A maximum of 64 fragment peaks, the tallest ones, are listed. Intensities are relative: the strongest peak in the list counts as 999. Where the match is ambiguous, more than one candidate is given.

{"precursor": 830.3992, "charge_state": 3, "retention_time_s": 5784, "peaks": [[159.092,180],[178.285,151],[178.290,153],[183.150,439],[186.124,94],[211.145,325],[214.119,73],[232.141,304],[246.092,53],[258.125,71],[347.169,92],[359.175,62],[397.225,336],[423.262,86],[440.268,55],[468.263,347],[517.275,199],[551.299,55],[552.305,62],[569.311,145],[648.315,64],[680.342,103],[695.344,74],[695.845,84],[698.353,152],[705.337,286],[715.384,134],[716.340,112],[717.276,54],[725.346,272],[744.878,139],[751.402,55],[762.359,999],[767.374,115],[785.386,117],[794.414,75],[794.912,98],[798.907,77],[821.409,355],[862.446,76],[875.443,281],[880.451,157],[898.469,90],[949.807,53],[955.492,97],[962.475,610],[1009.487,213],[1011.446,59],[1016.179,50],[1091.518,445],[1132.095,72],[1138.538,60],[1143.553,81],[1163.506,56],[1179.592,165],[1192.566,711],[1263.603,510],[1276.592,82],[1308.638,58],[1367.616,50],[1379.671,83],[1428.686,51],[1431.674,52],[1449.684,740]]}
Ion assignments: 423.262 [y3], 552.305 [y4], 751.402 [y6], 880.451 [y7], 1009.487 [y8], 1179.592 [y10], 1308.638 [y11], 1379.671 [y12], 1138.538 [y20 2+], 214.119 [b2], 1011.446 [b9], 1367.616 [b13], 186.124 [a2]
Proposed sequence: NVEGSVYDFVAEGIEEQAEYLK
Reliability: highly likely
Formula: C111H165N25O40; Monoisotopic mass: 2488.1646 Da; Backbone bonds with an ion: 11 of 21; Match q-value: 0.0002; Protein match: ATP-binding protein Uup (uup, P43672); Protein positions: 78-99; Protein's organism: Escherichia coli; Order not shown by the fragments: N1-V2, E3-F9, Q17-A18, Y20-K22

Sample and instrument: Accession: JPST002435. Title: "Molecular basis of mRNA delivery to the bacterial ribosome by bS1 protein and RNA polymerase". Organism of origin: Escherichia coli. The sample: fraction: peptide SEC fraction 7. Proteolytic enzyme: trypsin. For these measurements the instrument was Orbitrap Fusion Lumos and fragmentation was done by HCD.